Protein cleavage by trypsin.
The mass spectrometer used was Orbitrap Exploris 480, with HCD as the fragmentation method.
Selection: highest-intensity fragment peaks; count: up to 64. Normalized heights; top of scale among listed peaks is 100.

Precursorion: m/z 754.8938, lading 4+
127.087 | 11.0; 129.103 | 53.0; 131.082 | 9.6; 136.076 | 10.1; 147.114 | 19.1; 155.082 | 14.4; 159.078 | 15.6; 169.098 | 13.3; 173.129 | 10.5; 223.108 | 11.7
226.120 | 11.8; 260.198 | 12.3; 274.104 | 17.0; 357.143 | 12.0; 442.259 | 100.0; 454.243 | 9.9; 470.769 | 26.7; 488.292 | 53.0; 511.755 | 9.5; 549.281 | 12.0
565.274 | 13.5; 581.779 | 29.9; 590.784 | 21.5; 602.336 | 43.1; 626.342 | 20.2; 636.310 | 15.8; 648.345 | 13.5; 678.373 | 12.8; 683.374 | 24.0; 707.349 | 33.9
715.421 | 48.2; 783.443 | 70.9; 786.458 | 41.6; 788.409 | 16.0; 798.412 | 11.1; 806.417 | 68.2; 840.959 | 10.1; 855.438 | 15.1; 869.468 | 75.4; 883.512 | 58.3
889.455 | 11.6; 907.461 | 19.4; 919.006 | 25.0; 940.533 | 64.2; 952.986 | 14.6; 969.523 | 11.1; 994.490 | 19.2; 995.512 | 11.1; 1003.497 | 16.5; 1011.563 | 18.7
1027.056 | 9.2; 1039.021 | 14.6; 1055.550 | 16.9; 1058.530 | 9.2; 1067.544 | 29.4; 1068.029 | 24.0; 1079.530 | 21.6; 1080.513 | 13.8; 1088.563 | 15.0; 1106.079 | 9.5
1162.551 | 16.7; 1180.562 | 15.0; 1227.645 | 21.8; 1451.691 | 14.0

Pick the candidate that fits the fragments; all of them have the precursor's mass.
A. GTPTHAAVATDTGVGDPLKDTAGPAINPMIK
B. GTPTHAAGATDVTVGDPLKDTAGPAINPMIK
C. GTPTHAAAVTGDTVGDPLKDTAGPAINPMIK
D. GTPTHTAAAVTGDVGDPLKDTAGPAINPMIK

Answer: C

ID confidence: almost certain, 99%
Peak labels: internal GP-CO (127.087) | y1-H2O+ (129.103) | a2+ (131.082) | y1+ (147.114) | internal GP (155.082) | b2+ (159.078) | internal PA (169.098) | internal AGP (226.120) | y2+ (260.198) | internal TGD (274.104) | y8++ (442.259) | b10++ (454.243) | y9++ (470.769) | y4+ (488.292) | internal PTHAAA (549.281) | b6+ (565.274) | b13-H2O++ (581.779) | b13++ (590.784) | y5+ (602.336) | b7+ (636.310) | y13++ (678.373) | b8+ (707.349) | y6+ (715.421) | y15++ (783.443) | y7+ (786.458) | b9-H2O+ (788.409) | b9+ (806.417) | y16++ (840.959) | y17++ (869.468) | y8+ (883.512) | b10-H2O+ (889.455) | b10+ (907.461) | y18++ (919.006) | y9+ (940.533) | b20++ (952.986) | y19++ (969.523) | b21-H2O++ (994.490) | b21++ (1003.497) | y10+ (1011.563) | b22++ (1039.021) | y21++ (1055.550) | b23-H2O++ (1058.530) | b23++ (1067.544) | b12+ (1079.530) | y22++ (1106.079) | b13-H2O+ (1162.551) | b13+ (1180.562) | y12+ (1227.645) | b16+ (1451.691)